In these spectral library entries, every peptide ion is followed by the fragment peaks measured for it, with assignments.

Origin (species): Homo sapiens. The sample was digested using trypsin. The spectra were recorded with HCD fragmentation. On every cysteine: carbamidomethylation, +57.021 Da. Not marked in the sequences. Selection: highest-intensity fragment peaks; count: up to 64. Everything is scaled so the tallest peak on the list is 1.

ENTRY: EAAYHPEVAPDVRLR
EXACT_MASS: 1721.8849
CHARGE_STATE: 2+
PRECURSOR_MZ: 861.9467
m/z=110.071, I=0.24 immonium H
m/z=118.251, I=0.05
m/z=124.405, I=0.04
m/z=129.112, I=0.04 immonium R
m/z=137.487, I=0.04
m/z=147.078, I=0.05
m/z=155.816, I=0.04
m/z=158.785, I=0.04
m/z=163.961, I=0.04
m/z=175.118, I=0.13 y1
m/z=199.951, I=0.04
m/z=219.250, I=0.04
m/z=234.380, I=0.04
m/z=267.544, I=0.04
m/z=272.124, I=0.19 b3
m/z=288.206, I=0.08 y2
m/z=327.651, I=0.04
m/z=353.428, I=0.04
m/z=382.510, I=0.04
m/z=407.190, I=0.08
m/z=423.092, I=0.04
m/z=435.191, I=0.05 b4
m/z=438.076, I=0.05
m/z=514.816, I=0.04
m/z=526.247, I=0.08
m/z=543.371, I=0.41 y4
m/z=544.251, I=0.31 a5
m/z=572.246, I=0.42 b5
m/z=576.329, I=0.18 y10²⁺
m/z=576.839, I=0.07
m/z=636.357, I=0.05 y11-NH3²⁺
m/z=644.863, I=0.33 y11²⁺
m/z=725.168, I=0.05
m/z=726.402, I=0.07 y12²⁺
m/z=755.469, I=0.09
m/z=761.940, I=0.09
m/z=783.921, I=0.10
m/z=797.433, I=0.16 y14²⁺
m/z=826.503, I=0.12 y7
m/z=832.449, I=0.08
m/z=835.977, I=0.06
m/z=840.105, I=0.07
m/z=844.451, I=0.10
m/z=852.943, I=0.54 prec-H2O²⁺
m/z=853.443, I=1.00 prec-NH3²⁺
m/z=897.437, I=0.08
m/z=924.377, I=0.05
m/z=925.563, I=0.08 y8
m/z=926.600, I=0.05
m/z=968.471, I=0.09
m/z=995.584, I=0.07
m/z=1002.364, I=0.05
m/z=1133.679, I=0.08
m/z=1134.667, I=0.14
m/z=1147.719, I=0.05
m/z=1151.652, I=0.76 y10
m/z=1180.527, I=0.28 b11
m/z=1181.560, I=0.10
m/z=1246.814, I=0.05
m/z=1254.199, I=0.08
m/z=1300.525, I=0.07
m/z=1361.572, I=0.05
m/z=1578.382, I=0.07
m/z=1639.319, I=0.05
//
Match confidence: firm